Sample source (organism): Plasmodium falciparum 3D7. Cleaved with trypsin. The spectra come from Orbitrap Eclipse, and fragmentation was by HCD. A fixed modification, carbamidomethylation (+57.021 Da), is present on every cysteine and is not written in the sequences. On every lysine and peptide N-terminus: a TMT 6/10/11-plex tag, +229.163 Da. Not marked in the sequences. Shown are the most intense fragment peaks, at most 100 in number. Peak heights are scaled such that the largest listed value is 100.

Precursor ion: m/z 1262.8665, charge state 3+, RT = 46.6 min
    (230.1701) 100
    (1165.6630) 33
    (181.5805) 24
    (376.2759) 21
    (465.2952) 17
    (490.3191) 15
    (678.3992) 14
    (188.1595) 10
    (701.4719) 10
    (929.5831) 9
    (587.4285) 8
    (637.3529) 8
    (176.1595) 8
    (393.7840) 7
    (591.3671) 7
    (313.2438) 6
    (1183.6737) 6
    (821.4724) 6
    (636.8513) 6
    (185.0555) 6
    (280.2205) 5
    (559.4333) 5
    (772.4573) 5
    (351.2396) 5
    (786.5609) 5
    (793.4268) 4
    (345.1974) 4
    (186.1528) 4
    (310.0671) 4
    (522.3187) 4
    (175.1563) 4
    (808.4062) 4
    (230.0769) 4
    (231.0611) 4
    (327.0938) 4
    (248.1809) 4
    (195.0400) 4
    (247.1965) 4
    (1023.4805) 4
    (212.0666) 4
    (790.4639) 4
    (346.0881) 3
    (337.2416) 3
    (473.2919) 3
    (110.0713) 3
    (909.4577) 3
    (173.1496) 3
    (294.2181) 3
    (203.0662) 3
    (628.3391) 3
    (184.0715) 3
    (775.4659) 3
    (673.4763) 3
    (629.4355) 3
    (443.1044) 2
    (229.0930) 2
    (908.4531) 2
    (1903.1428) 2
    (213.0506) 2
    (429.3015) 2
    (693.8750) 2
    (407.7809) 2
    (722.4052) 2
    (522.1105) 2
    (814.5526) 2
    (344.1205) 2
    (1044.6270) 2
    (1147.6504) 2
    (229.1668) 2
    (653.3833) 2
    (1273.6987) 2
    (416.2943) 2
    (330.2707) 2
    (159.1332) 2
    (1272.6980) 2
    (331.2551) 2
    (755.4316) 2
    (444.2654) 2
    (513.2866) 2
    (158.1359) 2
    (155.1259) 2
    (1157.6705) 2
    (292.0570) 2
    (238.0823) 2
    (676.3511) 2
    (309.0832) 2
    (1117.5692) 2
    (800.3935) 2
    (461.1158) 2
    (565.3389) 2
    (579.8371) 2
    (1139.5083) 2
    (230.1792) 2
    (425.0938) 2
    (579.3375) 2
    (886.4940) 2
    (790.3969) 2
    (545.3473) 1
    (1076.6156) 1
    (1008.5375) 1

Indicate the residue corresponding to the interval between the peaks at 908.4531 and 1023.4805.
Gap 115.0274: aspartate (D), residue mass 115.0269.

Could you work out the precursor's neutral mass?
From (m/z − 1.00728) × 3 we get 3785.578 Da.

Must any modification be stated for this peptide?
Modifications to report: none.

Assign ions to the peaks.
y1 (376.2759), y2 (490.3191), y3 (591.3671), y4 (678.3992), y5 (793.4268), y6 (908.4531), y7 (1023.4805), b1 (587.4285), b1²⁺ (294.2181), b2 (701.4719), b2²⁺ (351.2396), b3 (814.5526), b3²⁺ (407.7809), b4 (929.5831), b4²⁺ (465.2952), b5²⁺ (522.3187), b6 (1157.6705), b6²⁺ (579.3375), b7 (1272.6980), b7²⁺ (636.8513), b8²⁺ (693.8750), b10²⁺ (808.4062), y2-NH3 (473.2919), b7-NH3²⁺ (628.3391), a1 (559.4333), a2 (673.4763), a3 (786.5609), int(DNN) (344.1205), int(DDD) (346.0881), int(DDDD) (461.1158), cleaved tag (230.1701), b6²⁺ M+1 (579.8371), b7²⁺ M+1 (637.3529), b7 M+1 (1273.6987)

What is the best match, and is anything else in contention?
KNIDNNDNNDNNDDDDDDDDDDDSTNK (confidence 99%)

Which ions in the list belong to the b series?
b1, b2, b3, b4, b5, b6, b7, b8 and b10.

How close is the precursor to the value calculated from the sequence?
theoretical_mz=1262.8652; error=+1.1 ppm.

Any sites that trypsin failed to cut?
Yes, 1; the enzyme did not cut after K1.